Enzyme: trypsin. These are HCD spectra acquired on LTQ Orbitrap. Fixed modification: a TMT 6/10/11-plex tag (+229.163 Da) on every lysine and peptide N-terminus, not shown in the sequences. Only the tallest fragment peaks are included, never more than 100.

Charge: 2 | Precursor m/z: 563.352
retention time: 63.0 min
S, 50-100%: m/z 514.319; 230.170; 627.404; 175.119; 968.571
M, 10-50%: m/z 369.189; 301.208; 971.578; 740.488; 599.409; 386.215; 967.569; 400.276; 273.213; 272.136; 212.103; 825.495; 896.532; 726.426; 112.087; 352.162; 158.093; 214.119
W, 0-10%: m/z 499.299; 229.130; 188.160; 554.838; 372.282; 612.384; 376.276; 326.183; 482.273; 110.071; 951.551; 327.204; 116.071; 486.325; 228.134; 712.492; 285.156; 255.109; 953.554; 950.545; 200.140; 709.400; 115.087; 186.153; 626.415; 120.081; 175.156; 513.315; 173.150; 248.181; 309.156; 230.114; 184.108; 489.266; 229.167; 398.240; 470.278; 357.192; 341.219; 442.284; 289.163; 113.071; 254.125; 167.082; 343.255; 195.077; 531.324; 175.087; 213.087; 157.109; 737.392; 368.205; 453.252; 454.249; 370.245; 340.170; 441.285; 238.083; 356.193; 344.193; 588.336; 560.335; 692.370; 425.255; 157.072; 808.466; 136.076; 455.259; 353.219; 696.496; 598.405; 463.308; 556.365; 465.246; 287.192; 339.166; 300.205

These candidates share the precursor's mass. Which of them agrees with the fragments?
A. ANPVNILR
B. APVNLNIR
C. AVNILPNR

Candidate C.

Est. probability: 99%
Interpreted peaks: 175.12 = y1, 289.16 = y2, 386.22 = y3, 499.30 = y4, 612.38 = y5, 726.43 = y6, 825.50 = y7, 301.21 = b1, 400.28 = b2, 514.32 = b3, 627.40 = b4, 740.49 = b5, 157.11 = y1-18, 158.09 = y1-17, 272.14 = y2-17, 368.21 = y3-18, 369.19 = y3-17, 482.27 = y4-17, 709.40 = y6-17, 808.47 = y7-17, 273.21 = a1, 372.28 = a2, 486.33 = a3, 599.41 = a4, 712.49 = a5, 554.84 = precursor-17^2, 184.11 = int. PN-28, 200.14 = int. NI-28, 212.10 = int. PN, 214.12 = int. VN, 228.13 = int. NI, 327.20 = int. VNI, 341.22 = int. NIL, 112.09 = immonium R-17, 230.17 = whole tag